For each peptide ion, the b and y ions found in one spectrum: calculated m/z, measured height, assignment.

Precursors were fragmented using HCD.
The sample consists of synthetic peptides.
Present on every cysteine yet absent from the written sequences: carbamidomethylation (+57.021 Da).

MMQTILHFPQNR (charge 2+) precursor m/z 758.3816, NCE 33
175.119, 40 [y1]
263.088, 11 [b2]
391.147, 22 [b3]
399.704, 10 [y6++]
417.220, 5 [y3]
492.194, 24 [b4]
514.273, 88 [y4]
563.312, 4 [y9++]
605.279, 10 [b5]
627.341, 12 [y10++]
661.342, 63 [y5]
798.401, 100 [y6]
855.422, 11 [b7]
911.485, 94 [y7]
1002.490, 8 [b8]
1024.569, 31 [y8]
1125.616, 42 [y9]
1253.675, 25 [y10]

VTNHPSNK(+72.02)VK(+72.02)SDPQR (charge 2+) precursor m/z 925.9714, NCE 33
175.119, 11 [y1]
400.230, 100 [y3]
452.225, 16 [b4]
602.289, 5 [y5]
700.362, 8 [y11++]
768.892, 10 [y12++]
802.405, 10 [y6]
901.474, 8 [y7]
950.469, 3 [b8]
1049.537, 5 [b9]
1101.590, 4 [y8]
1249.654, 5 [b10]
1302.665, 11 [y10]
1399.718, 76 [y11]
1451.713, 17 [b12]

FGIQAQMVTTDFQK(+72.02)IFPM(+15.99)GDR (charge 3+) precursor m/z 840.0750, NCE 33
175.119, 36 [y1]
205.097, 6 [b2]
290.146, 1 [y2]
296.131, 29 [y5++]
318.181, 8 [b3]
347.167, 14 [y3]
369.666, 11 [y6++]
446.240, 14 [b4]
494.203, 9 [y4]
517.277, 11 [b5]
526.266, 2 [y8++]
591.255, 100 [y5]
645.336, 16 [b6]
738.324, 98 [y6]
776.376, 20 [b7]
834.409, 4 [b14++]
851.408, 62 [y7]
875.444, 21 [b8]
976.492, 5 [b9]
1051.524, 27 [y8]
1077.540, 2 [b10]
1179.583, 9 [y9]
1192.567, 14 [b11]
1326.651, 2 [y10]
1339.635, 5 [b12]
1441.678, 3 [y11]
1467.694, 8 [b13]